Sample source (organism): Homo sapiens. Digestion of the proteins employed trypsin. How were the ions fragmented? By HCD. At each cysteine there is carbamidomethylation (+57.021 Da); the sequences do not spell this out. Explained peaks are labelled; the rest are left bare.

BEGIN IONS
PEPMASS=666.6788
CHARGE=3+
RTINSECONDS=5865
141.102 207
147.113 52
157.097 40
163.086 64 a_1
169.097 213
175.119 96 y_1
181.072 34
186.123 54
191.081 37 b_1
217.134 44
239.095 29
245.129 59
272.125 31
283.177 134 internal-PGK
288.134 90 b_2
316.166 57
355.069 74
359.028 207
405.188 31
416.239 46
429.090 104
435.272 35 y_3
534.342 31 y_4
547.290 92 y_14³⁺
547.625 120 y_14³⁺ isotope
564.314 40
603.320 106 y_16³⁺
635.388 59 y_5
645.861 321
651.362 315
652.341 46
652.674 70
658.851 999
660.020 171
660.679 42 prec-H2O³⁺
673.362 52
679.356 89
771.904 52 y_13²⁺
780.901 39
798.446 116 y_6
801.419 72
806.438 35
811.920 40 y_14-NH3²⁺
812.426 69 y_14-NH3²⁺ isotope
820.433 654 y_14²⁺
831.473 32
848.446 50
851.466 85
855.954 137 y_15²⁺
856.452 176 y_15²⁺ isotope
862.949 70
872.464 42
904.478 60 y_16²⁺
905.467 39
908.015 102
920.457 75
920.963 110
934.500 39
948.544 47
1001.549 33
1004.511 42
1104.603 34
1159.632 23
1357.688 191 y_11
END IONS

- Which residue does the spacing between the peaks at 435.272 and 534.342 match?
  For a gap of 99.070, the match is valine (V), with residue mass 99.068.

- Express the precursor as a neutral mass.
  From (m/z − 1.00728) × 3 we get 1997.015 Da.

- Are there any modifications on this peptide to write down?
  Yes. Present: carbamylation on the N-terminus.

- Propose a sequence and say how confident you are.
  {"[+43.0058]-FPAPGKPGNYQYTVFLR": "99%"}